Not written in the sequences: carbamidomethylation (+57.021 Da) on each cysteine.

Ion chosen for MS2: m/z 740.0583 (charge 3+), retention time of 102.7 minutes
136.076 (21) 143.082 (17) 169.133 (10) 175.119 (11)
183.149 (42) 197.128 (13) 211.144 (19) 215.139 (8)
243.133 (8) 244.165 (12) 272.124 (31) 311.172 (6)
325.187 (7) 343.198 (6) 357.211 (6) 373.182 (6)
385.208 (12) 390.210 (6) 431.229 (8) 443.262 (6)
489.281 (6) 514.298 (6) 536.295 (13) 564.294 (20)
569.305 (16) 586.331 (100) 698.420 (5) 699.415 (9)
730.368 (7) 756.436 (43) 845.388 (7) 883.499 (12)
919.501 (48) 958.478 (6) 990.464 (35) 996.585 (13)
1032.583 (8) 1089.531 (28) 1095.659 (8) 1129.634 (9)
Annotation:
y1: 175.119
y3: 390.210
y4: 489.281
y5: 586.331
y6: 699.415
y7: 756.436
y8: 919.501
y9: 1032.583
y10: 1129.634
b5: 564.294
b9: 990.464
b10: 1089.531
y3-NH3: 373.182
y5-NH3: 569.305
a5: 536.295
int VP-CO: 169.133
int PI-CO: 183.149
int VP: 197.128
int PI: 211.144
int PVN: 311.172
int PIYG: 431.229
Y immonium: 136.076
Leading candidate: VAQQHPDVDVPIYGIPVNTR 99%
Modified residues: none
Chemical formula: C99H156N28O30
Theoretical neutral mass: 2217.1542 Da
Precursor mass error: -0.5 ppm
Bonds covered: 11 of 19
Taxon: Proteus mirabilis
Probable second peptide in the scan: AAEIVLNAAIAAGAPK [z=2] - b2 143.082, y2 244.165, b3 272.124, b4 385.208, y5 443.262, y6 514.298, y8 698.420, y10 883.499, y11 996.585, y12 1095.659

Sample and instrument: Species in the dataset: Candida albicans and Proteus mirabilis HI4320. Conditions of this sample: strain: HI4320; medium: KBM cell culture medium; treatment: none (unconditioned medium); time: 5 h. The digest was prepared with trypsin. Instrument for these spectra: Q Exactive HF.